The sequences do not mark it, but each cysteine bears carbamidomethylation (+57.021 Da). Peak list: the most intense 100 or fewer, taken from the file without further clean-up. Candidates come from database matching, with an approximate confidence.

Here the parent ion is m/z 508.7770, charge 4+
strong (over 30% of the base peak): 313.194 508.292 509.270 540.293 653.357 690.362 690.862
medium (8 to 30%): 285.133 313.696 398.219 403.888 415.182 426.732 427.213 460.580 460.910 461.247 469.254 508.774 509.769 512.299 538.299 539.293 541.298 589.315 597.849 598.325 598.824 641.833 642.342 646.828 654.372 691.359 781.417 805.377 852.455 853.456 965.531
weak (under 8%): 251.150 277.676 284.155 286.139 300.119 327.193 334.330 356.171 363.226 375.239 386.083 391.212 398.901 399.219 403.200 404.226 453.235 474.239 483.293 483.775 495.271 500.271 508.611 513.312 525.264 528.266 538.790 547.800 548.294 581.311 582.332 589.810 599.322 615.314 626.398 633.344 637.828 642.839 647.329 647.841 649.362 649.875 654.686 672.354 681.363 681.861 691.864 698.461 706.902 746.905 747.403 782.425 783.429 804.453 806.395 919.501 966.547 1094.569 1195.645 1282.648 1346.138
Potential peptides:
1) AAFHLIPSTEIAKDYSLR (prob. 0.99)
PTMs: none
Theoretical neutral mass: 2031.0789 Da
Backbone bonds with an ion: 11 of 17
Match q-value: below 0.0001
From protein: Alkaline phosphatase (MXAN_1389, Q1DCH7)
Measured neutral mass: 2031.079 Da
Order not fixed by the main ion series: A1-H4, K13-D14, S16-R18
Annotated peaks:
* 375.24 = y(3)+
* 538.30 = y(4)+
* 781.42 = y(6)+
* 391.21 = y(6)++
* 852.46 = y(7)+
* 426.73 = y(7)++
* 965.53 = y(8)+
* 1094.57 = y(9)+
* 547.80 = y(9)++
* 1195.65 = y(10)+
* 598.33 = y(10)++
* 1282.65 = y(11)+
* 641.83 = y(11)++
* 690.36 = y(12)++
* 460.58 = y(12)+++
* 746.91 = y(13)++
* 427.21 = b(4)+
* 540.29 = b(5)+
* 327.19 = b(6)++
* 538.79 = y(9)-H2O++
* 539.29 = y(9)-NH3++
* 589.32 = y(10)-H2O++
* 589.81 = y(10)-NH3++
* 681.36 = y(12)-H2O++
* 525.26 = b(10)-H2O++
* 681.86 = b(13)-NH3++
* 512.30 = a(5)+
* 508.77 = p++++
* 251.15 = internal HL
* 285.13 = internal FH
* 286.14 = internal PST
* 356.17 = internal AFH
* 398.22 = internal FHL
* 415.18 = internal PSTE
* 469.25 = internal AFHL
* 528.27 = internal PSTEI
* 460.91 = y(12)+++ isotope
* 461.25 = y(12)+++ 2nd isotope
* 541.30 = b(5)+ isotope
* 598.82 = y(10)++ isotope
* 599.32 = y(10)++ 2nd isotope
* 690.86 = y(12)++ isotope
* 691.36 = y(12)++ 2nd isotope
* 691.86 = y(12)++ 3rd isotope
* 747.40 = y(13)++ isotope
* 782.43 = y(6)+ isotope
* 783.43 = y(6)+ 2nd isotope
* 853.46 = y(7)+ isotope

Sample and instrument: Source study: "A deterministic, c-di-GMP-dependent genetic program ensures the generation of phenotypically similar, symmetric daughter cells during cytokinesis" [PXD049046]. Species sampled: Myxococcus xanthus. The study asks how the diguanylate cyclase DmxA is recruited to the cell division site in Myxococcus xanthus and how its cytokinesis-timed c-di-GMP burst yields phenotypically similar daughter cells. Proximity labelling with miniTurbo-tagged baits (DmxA, FtsK) versus an sfGFP-miniTurbo control was used in cephalexin-treated cells to find divisome partners. Sample conditions: material: cells; treatment: biotin 100 µM and cephalexin 35 µg/ml; time: 4 h; medium: 1% CTT liquid medium; extract: streptavidin enrichment of biotinylated proteins, on-bead tryptic digest. Protein digestion was performed with trypsin. Fragmentation by HCD; spectra measured on Orbitrap Exploris 480.